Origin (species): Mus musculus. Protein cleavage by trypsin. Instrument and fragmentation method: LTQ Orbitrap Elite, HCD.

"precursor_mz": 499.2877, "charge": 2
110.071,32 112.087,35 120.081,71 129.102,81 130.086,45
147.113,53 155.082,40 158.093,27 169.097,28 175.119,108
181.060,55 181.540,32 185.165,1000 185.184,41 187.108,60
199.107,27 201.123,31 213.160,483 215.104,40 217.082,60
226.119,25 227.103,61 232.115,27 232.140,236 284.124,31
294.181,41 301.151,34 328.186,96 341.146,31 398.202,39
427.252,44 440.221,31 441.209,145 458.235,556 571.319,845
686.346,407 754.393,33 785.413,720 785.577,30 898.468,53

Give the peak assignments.
112.087: immonium R-NH3
158.093: y1-NH3
175.119: y1
185.165: a2
187.108: internal VD-CO
199.107: internal PE-CO
213.160: b2
215.104: internal VD
227.103: internal PE
232.140: y2
284.124: internal PEG
328.186: internal IVD
427.252: b4
440.221: y4-H2O
441.209: y4-NH3
458.235: y4
571.319: y5
686.346: y6
785.413: y7

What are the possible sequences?
VIVDIPEGR
Est. probability: 99%